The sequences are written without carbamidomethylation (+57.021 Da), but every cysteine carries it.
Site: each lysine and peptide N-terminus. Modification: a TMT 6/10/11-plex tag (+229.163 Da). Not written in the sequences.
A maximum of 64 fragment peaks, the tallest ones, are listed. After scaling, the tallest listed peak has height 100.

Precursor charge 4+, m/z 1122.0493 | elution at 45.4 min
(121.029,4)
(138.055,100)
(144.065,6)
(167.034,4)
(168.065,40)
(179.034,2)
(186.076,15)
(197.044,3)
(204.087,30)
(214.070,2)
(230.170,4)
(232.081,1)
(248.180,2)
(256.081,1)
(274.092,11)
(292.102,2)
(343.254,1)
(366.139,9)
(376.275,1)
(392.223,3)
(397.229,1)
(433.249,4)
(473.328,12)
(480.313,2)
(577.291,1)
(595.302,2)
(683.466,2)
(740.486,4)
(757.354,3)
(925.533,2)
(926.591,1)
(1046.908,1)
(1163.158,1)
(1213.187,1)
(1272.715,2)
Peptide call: no peptide assigned

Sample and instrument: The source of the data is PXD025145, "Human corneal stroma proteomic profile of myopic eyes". In terms of species, the sample is from Homo sapiens. Sample conditions: run type: fraction series; material: corneal stroma tissue (surgical lenticule); clinical group: myopia; tmt channels: low myopia (3 pools) and high myopia (3 pools); fraction: fraction 11. Digest: trypsin. How were the spectra acquired? On Q Exactive, using HCD.